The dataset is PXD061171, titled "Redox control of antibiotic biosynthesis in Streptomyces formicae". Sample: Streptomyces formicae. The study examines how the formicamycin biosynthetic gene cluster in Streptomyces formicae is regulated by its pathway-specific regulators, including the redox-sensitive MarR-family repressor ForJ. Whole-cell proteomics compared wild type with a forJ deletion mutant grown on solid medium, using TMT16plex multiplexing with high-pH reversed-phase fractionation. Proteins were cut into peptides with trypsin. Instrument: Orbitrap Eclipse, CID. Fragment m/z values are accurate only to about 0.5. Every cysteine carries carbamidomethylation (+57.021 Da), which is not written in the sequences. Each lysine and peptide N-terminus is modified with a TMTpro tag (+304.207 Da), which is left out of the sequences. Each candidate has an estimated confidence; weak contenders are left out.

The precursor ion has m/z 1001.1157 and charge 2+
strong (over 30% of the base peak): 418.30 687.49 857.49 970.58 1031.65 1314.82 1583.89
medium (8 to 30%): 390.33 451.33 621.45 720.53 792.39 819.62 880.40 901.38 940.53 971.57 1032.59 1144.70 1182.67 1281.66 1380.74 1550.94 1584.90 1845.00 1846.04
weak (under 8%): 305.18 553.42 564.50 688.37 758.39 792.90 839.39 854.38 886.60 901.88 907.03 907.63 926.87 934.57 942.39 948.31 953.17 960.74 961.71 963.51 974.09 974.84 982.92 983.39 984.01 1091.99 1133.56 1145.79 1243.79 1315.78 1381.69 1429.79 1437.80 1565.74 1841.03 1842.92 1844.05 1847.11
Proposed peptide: LPGDAVLPDVVGLK
Match confidence: confident
Modified residues: only the fixed ones; Elemental formula: C80[13C]14H159N17[15N]4O25; Precursor error: +0.1 ppm; Explained intensity: 80%; Backbone bonds with an ion: 12 of 13; Protein match: Glutaryl-CoA dehydrogenase (KY5_1637c, A0A291Q586); Residues: 234-247; Species: Streptomyces formicae; Measured neutral mass: 2000.217 Da; Stretches of unproven order: P2-G3
Assigned peaks: a1 (390.33) | b1 (418.30) | y1 (451.33) | y2 (564.50) | y3 (621.45) | b4 (687.49) | b4 13C (688.37) | y4 (720.53) | b5 (758.39) | y13^2+ (792.39) | y5 (819.62) | b6-18 (839.39) | b6 (857.49) | y6 (934.57) | b7 (970.58) | b7 13C (971.57) | y7 (1031.65) | y7 13C (1032.59) | y8 (1144.70) | y8 13C (1145.79) | b9 (1182.67) | y9 (1243.79) | b10 (1281.66) | y10 (1314.82) | y10 13C (1315.78) | b11 (1380.74) | b11 13C (1381.69) | y11 (1429.79) | b12 (1437.80) | b13 (1550.94) | y13 (1583.89) | y13 13C (1584.90)